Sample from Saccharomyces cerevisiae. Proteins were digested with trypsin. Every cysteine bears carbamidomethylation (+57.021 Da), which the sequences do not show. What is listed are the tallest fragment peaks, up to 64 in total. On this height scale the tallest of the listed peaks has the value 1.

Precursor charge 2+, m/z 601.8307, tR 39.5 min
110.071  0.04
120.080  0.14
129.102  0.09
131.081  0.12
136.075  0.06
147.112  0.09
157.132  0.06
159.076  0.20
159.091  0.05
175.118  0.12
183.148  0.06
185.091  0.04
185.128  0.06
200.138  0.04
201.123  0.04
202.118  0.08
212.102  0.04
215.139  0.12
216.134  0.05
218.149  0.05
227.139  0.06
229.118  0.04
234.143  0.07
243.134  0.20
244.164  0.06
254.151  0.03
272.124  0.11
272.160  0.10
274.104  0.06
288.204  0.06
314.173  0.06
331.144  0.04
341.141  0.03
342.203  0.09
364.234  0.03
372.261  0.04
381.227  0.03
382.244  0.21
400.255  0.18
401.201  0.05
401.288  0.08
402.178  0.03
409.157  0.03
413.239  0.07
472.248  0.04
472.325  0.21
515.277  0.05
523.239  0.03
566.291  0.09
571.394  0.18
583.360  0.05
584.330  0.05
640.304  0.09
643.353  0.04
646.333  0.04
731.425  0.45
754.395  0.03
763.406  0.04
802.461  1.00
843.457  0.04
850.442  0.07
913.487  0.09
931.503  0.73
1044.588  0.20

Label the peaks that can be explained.
| m/z | ion |
|---|---|
| 131.081 | a2 |
| 157.132 | AL-CO internal |
| 159.076 | b2 |
| 175.118 | y1 |
| 185.128 | AL internal |
| 215.139 | LE-CO internal |
| 243.134 | LE internal |
| 244.164 | a3 |
| 254.151 | b3-H2O |
| 272.160 | b3 |
| 288.204 | y2 |
| 314.173 | ALE internal |
| 331.144 | ACV internal |
| 401.201 | b4 |
| 401.288 | y3 |
| 402.178 | ACVA internal |
| 472.325 | y4 |
| 571.394 | y5 |
| 731.425 | y6 |
| 802.461 | y7 |
| 913.487 | y8-H2O |
| 931.503 | y8 |
| 1044.588 | y9 |

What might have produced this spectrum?
SALEACVAILR (confidence 99%)

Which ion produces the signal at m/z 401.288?
The signal at m/z 401.288 corresponds to y3, namely the last 3 residues (ILR), charge 1+.